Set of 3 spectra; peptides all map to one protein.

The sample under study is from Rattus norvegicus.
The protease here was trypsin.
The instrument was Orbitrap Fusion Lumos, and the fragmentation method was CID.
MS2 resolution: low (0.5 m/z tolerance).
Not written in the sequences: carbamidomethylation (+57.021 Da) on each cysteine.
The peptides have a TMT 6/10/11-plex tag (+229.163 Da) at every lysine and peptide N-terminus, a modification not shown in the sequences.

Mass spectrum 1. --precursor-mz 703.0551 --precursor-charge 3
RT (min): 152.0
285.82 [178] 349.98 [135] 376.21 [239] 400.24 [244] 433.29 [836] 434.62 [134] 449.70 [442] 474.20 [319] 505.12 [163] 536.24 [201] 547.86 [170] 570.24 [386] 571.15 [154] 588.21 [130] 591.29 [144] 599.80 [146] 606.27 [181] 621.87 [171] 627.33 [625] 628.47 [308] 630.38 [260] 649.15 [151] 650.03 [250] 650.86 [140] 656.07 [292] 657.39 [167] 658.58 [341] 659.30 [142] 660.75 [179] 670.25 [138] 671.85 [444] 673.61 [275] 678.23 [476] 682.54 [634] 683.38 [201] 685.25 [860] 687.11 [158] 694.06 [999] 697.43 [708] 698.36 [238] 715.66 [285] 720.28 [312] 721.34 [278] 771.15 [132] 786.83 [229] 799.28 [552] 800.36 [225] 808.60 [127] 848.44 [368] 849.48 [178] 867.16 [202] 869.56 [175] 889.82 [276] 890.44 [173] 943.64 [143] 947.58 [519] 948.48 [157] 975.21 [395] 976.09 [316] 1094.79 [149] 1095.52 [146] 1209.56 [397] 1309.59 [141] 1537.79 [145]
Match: VVYEAGVFDVTAGHGK - secure
Identified fragments: 376.21 -> y1, 433.29 -> y2, 570.24 -> y3, 285.82 -> y3^2+, 627.33 -> y4, 349.98 -> y5^2+, 799.28 -> y6, 449.70 -> y7^2+, 630.38 -> y10^2+, 658.58 -> y11^2+, 694.06 -> y12^2+, 889.82 -> y15^2+, 591.29 -> b3, 720.28 -> b4, 848.44 -> b6, 947.58 -> b7, 547.86 -> b8^2+, 1209.56 -> b9, 1537.79 -> b13, 650.03 -> y11-18^2+, 400.24 -> a2 or y6^2+, 571.15 -> y3 iso1, 628.47 -> y4 iso1, 800.36 -> y6 iso1, 849.48 -> b6 iso1, 948.48 -> b7 iso1

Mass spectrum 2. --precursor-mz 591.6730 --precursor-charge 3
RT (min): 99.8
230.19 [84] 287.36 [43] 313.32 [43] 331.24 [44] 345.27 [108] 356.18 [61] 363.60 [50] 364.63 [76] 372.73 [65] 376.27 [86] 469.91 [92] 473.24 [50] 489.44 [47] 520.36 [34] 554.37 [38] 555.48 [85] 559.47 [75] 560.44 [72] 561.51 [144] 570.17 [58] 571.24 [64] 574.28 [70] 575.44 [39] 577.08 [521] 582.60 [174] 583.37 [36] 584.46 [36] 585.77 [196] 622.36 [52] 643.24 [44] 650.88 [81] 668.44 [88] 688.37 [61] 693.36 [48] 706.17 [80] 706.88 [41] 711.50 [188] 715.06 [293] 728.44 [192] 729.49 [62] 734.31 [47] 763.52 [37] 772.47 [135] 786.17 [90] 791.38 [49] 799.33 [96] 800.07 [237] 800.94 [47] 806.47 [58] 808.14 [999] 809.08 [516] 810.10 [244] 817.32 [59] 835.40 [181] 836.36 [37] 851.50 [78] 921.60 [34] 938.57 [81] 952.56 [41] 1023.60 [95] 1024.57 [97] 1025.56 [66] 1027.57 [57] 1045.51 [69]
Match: DQTCTPIPVKR - secure
Identified fragments: 728.44 -> y4, 938.57 -> y6, 469.91 -> y6^2+, 520.36 -> y7^2+, 650.88 -> y9^2+, 715.06 -> y10^2+, 345.27 -> b1, 473.24 -> b2, 574.28 -> b3, 734.31 -> b4, 835.40 -> b5, 1045.51 -> b7, 800.07 -> b10^2+, 711.50 -> y4-17, 817.32 -> b5-18, 585.77 -> prec-18^3+, 729.49 -> y4 iso1, 836.36 -> b5 iso1

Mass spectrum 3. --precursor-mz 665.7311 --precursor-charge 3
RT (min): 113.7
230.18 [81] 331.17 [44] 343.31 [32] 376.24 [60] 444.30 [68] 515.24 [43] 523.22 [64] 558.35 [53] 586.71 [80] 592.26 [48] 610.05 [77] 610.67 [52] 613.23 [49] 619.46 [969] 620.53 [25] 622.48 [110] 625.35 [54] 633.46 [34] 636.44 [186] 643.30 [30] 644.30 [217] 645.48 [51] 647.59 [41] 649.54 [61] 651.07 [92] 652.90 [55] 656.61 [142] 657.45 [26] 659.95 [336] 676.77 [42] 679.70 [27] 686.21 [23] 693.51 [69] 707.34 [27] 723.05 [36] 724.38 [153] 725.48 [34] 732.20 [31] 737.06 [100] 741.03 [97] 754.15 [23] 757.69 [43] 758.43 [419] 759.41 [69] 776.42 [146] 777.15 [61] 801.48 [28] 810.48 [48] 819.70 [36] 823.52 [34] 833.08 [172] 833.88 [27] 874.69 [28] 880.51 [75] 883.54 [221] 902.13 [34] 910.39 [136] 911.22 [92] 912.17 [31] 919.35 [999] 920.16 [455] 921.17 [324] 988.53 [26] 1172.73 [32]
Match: TLAQDKGVNSFK - secure
Identified fragments: 376.24 -> y1, 523.22 -> y2, 724.38 -> y4, 823.52 -> y5, 880.51 -> y6, 619.46 -> y7^2+, 741.03 -> y9^2+, 776.42 -> y10^2+, 833.08 -> y11^2+, 331.17 -> b1, 444.30 -> b2, 515.24 -> b3, 643.30 -> b4, 758.43 -> b5, 558.35 -> b6^2+, 1172.73 -> b7, 586.71 -> b7^2+, 636.44 -> b8^2+, 693.51 -> b9^2+, 737.06 -> b10^2+, 810.48 -> b11^2+, 592.26 -> y3-18, 707.34 -> y4-17, 625.35 -> b4-18, 659.95 -> prec-18^3+, 725.48 -> y4 iso1, 759.41 -> b5 iso1

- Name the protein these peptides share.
  Dihydropyrimidinase (Dpys, Q63150).

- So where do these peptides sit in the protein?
  TLAQDKGVNSFK (148-159), VVYEAGVFDVTAGHGK (446-461), DQTCTPIPVKR (480-490).

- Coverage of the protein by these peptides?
  Coverage 8% (39/519 residues).